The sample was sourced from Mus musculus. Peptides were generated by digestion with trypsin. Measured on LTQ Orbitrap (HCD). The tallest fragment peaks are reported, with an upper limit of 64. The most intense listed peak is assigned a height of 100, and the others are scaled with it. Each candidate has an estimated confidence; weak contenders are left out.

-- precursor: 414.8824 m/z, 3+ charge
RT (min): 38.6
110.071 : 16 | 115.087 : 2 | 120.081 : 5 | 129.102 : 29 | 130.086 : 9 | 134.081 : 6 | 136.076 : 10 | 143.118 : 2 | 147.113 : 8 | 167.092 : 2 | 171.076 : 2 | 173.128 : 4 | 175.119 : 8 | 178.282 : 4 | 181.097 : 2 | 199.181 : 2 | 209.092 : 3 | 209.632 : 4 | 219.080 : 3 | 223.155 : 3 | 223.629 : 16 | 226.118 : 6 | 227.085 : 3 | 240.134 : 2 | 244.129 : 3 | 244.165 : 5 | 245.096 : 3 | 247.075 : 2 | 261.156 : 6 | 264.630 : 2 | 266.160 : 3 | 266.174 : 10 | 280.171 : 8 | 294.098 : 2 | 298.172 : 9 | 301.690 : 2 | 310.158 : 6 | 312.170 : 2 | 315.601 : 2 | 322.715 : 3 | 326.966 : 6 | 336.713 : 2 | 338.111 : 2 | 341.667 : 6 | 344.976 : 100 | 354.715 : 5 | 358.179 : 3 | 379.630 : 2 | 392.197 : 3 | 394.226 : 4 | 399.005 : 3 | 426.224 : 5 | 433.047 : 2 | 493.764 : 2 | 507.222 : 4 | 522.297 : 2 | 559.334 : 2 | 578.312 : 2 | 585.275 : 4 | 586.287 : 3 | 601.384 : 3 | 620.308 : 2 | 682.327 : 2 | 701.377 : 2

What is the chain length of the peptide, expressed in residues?
Number of residues: 10.

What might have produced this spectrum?
HKPM(+15.99)LIDMNK 0.99

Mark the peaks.
- 110.07: H immonium
- 129.10: y1-H2O
- 130.09: y1-NH3
- 147.11: y1
- 244.13: y2-NH3
- 261.16: y2
- 266.16: b2
- 312.17: b5++
- 392.20: y3
- 426.22: b7++
- 507.22: y4
- 559.33: b5-CH4SO
- 620.31: y5

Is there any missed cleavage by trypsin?
No missed cleavages.

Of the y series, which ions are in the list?
y1, y2, y3, y4 and y5.